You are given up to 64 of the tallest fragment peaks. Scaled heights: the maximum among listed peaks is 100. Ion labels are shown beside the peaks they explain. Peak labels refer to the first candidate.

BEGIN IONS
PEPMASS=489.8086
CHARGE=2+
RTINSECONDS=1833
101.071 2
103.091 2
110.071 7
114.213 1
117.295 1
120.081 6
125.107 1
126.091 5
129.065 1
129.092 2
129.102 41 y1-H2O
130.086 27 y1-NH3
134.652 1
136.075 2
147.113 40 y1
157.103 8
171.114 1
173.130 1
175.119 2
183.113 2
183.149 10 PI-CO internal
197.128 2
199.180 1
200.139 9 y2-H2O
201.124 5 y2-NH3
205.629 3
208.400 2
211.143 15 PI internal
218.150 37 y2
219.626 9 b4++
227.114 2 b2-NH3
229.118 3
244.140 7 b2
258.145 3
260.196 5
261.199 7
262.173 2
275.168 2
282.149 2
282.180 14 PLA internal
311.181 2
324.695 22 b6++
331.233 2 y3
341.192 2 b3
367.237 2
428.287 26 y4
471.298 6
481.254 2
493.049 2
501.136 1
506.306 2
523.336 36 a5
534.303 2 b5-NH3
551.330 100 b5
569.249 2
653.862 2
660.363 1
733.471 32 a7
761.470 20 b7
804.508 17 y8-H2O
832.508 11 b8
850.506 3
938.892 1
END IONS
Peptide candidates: {"RSPPIPLAK": "99%"}
Formula: C45H79N13O11 | Calculated monoisotopic mass: 977.6022 Da | Backbone bonds with an ion: 7 of 8 | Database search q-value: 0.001 | Neutral mass: 977.603 Da | Order taken from the database: R1-S2

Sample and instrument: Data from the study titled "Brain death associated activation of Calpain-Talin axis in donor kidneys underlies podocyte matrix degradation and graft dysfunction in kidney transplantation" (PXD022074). The sample was sourced from Homo sapiens. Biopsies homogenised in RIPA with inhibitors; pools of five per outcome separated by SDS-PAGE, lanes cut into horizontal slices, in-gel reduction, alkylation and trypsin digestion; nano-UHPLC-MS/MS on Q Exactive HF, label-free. The sample: run type: fraction series; material: kidney cortex biopsy, pooled; fraction: gel slice 10. Protein cleavage by trypsin. Instrument used: Q Exactive HF.